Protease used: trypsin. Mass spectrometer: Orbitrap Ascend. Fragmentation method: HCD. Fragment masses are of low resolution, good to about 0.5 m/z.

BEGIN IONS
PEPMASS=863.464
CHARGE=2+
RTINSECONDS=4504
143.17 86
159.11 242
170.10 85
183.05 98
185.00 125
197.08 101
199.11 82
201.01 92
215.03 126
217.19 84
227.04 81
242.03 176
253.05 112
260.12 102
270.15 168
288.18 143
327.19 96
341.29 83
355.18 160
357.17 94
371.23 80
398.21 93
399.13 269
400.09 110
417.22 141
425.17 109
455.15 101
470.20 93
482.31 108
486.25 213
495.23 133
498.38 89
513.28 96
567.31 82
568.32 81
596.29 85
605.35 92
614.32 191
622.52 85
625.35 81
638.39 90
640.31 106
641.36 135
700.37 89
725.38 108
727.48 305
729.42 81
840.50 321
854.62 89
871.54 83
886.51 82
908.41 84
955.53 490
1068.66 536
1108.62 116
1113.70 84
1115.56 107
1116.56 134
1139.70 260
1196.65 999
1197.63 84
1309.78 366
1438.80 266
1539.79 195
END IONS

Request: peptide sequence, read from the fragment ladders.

Taking the precursor at m/z 863.464 with its charge of 2+, we get a neutral mass of 1724.913 Da.

y series, reading in from the C-terminus, initial value water plus a proton (19.018):
y 185.00: +165.98 = an unassigned stretch
y 242.03: +57.03 = G
y 355.18: +113.15 = L/I
y 486.25: +131.07 = M
y 614.32: +128.07 = K/Q
y 727.48: +113.16 = L/I
y 840.50: +113.02 = L/I
y 955.53: +115.03 = D
y 1068.66: +113.13 = L/I
y 1139.70: +71.04 = A
y 1196.65: +56.95 = G
y 1309.78: +113.13 = L/I
y 1438.80: +129.02 = E
y 1539.79: +100.99 = T
Whole peptide (MH+) minus the last y ion: 186.13 = W

We read the b series from the N-terminus, starting from a proton (1.007):
b2 288.18: +287.17 = perhaps M + R, or T + W (order unknown)
b3 417.22: +129.04 = E
b 886.51: +469.29 = an unassigned stretch

Result: WTELGALDLL(K/Q)MLG[gap 165.98], incomplete where a mass is shown. Leu and Ile weigh the same, so both are written L.

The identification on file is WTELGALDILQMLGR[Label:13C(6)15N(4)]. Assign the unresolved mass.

R[Label:13C(6)15N(4)] accounts for the 165.98 gap (calc. 166.109).
The peptide's calculated mass is 1724.916 Da.

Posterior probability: 99%
Interpreted peaks:
- 185.00: y1 +R[Label:13C(6)15N(4)]
- 242.03: y2 +G
- 355.18: y3 +L
- 486.25: y4 +M
- 614.32: y5 +Q
- 727.48: y6 +L
- 840.50: y7 +I
- 955.53: y8 +D
- 1068.66: y9 +L
- 1139.70: y10 +A
- 1196.65: y11 +G
- 1309.78: y12 +L
- 1438.80: y13 +E
- 1539.79: y14 +T
- 288.18: b2 +WT
- 417.22: b3 +E
- 886.51: b8
- 596.29: y5-H2O
- 270.15: b2-H2O
- 399.13: b3-H2O
- 640.31: b6-H2O
- 260.12: a2
- 854.62: prec-H2O(2+)
- 1197.63: y11 13C